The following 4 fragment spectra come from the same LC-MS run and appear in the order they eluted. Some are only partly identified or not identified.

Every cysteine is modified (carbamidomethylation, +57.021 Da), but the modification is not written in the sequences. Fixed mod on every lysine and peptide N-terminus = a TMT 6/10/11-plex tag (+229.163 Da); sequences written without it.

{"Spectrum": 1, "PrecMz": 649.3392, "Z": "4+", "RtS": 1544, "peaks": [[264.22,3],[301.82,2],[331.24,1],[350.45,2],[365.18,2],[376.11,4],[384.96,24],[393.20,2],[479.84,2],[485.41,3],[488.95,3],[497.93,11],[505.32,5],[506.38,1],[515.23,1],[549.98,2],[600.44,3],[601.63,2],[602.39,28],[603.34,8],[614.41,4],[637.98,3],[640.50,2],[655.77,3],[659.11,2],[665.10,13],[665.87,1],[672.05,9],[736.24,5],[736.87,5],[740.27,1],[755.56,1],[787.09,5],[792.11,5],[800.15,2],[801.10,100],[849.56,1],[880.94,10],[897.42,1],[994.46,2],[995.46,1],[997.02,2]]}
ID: TPSPKEEDEEPES[Dehydrated]PPEK (85%)
Matched peaks: 505.32 y2+ +EK, 602.39 y3+ +P, 384.96 y5++ +S[Dehydrated]P, 497.93 y7++ +PE, 485.41 b5++, 549.98 b6++ +E, 614.41 b7++ +E, 672.05 b8++ +D, 736.24 b9++ +E, 801.10 b10++ +E, 792.11 b10-H2O++, 506.38 y2+ M+1, 603.34 y3+ M+1

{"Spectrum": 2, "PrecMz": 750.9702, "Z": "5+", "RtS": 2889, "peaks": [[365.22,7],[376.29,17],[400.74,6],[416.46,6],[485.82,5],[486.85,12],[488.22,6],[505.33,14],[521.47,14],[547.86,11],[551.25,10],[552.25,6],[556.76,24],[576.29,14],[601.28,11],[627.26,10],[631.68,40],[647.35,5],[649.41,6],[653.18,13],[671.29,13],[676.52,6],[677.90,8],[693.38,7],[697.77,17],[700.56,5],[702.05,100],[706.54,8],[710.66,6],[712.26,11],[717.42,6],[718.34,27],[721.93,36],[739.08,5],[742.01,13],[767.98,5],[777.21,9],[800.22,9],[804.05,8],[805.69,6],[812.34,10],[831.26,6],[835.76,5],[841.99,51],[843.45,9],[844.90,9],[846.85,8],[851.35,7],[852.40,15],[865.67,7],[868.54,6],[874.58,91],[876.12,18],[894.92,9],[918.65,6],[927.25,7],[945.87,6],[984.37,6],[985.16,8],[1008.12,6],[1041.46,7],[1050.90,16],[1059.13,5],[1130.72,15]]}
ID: EELQAN[Deamidated]GSAPAADKEEPAAAGS[Phospho]GAASPSAAEK (85%)
Matched peaks: 376.29 y1+ +K, 505.33 y2+ +E, 576.29 y3+ +A, 647.35 y4+ +A, 918.65 y7+ +SPS, 671.29 y12++, 874.58 y23+++, 488.22 b2+ +EE, 601.28 b3+ +L, 1130.72 b9+, 717.42 y5-NH3+, 693.38 y14-H3PO4++, 1050.90 b16++ or y29+++

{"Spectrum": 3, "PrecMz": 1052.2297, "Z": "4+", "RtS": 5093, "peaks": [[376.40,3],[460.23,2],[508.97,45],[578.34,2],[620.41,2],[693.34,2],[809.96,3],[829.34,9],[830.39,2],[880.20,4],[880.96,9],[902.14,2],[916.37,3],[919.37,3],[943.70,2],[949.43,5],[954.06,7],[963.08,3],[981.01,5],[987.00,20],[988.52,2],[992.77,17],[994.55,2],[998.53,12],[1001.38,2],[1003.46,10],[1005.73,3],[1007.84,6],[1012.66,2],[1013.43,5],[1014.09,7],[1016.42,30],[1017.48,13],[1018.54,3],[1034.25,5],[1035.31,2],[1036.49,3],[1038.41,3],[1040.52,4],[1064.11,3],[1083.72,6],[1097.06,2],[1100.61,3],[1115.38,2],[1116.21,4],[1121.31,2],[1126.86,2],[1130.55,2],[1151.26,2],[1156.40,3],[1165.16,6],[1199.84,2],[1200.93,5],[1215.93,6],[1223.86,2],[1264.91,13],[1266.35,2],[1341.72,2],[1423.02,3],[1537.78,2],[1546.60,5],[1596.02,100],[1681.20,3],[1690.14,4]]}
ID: AVS[Phospho]DWIDEQEKGSSEQAESDNMDVPPEDDSK isolated at M+1 (50%) / AVSDWIDEQEKGS[Phospho]SEQAESDNMDVPPEDDSK isolated at M+1 (30%) / AVSDWIDEQEKGSS[Phospho]EQAESDNMDVPPEDDSK isolated at M+1 (10%) / AVSDWIDEQ[Deamidated]EKGS[Phospho]SEQAESDNMDVPPEDDSK (5%)
Matched peaks under the best match: 376.40 y1+ +K, 578.34 y3+ +DS, 693.34 y4+ +D, 919.37 y6+ +PE, 460.23 y6++, 1016.42 y7+ +P, 508.97 y7++, 1003.46 y16++, 992.77 b13++, 1100.61 b15++ +SE, 1264.91 b18++ +QAE, 943.70 b13-H3PO4++, 987.00 b14-H3PO4++, 1151.26 b17-H3PO4++, 1215.93 b18-H3PO4++, 998.53 b7-H3PO4+ or y7-H2O+, 1017.48 y7+ M+1

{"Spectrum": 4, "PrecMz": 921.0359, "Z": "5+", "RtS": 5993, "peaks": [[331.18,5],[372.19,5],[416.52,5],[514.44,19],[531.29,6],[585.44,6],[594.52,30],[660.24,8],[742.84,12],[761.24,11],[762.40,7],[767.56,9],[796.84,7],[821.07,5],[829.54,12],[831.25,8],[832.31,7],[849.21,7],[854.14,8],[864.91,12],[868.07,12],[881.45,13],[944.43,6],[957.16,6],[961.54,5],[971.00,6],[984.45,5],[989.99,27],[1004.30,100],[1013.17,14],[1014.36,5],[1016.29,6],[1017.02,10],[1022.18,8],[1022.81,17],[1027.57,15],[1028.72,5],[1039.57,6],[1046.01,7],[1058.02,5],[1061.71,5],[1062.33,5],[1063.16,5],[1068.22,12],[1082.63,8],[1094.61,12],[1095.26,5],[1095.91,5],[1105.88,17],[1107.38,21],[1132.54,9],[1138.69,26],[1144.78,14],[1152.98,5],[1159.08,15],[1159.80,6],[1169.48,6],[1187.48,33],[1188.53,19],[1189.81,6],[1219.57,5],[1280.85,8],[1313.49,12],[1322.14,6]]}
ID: AAPPPPALTPDSQTVDSSCKT[Phospho]PEVS[Phospho]FLPEEATEEAGVR isolated at M+2 (10%) / AAPPPPALTPDSQTVDS[Phospho]SCKT[Phospho]PEVSFLPEEATEEAGVR isolated at M+2 (5%) / AAPPPPALTPDSQTVDSS[Phospho]CKT[Phospho]PEVSFLPEEATEEAGVR isolated at M+2 (5%) / AAPPPPALTPDS[Phospho]QTVDSSCKT[Phospho]PEVSFLPEEATEEAGVR isolated at M+2 (5%)
The doubt is over which residue is modified.
Matched peaks under the best match: 331.18 y3+ +GVR, 531.29 y5+ +EA, 660.24 y6+ +E, 761.24 y7+ +T, 961.54 y9+ +EA, 1187.48 y11+ +PE, 594.52 y11++, 372.19 b2+ +AA, 1061.71 b19++, 1169.48 y11-H2O+, 1027.57 b9-H2O+, 1028.72 b9-H2O+ M+1, 1188.53 y11+ M+1

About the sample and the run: Sample from Homo sapiens. Nuclear/cytosolic fractionation; LysC/trypsin digestion, TMT labelling and pooling, Fe-NTA phosphopeptide enrichment, high-pH reversed-phase fractionation (6 fractions); nanoLC on Accucore150 C18, Orbitrap Fusion Lumos, SPS-MS3 TMT. Experimental condition: strain: HEK293T; material: cells; extract: phosphopeptide enrichment (Fe-NTA); fraction: 4. Proteins were proteolysed with trypsin. The spectra come from Orbitrap Fusion Lumos, and fragmentation was by CID. The fragment scans are low resolution (about ±0.5 m/z).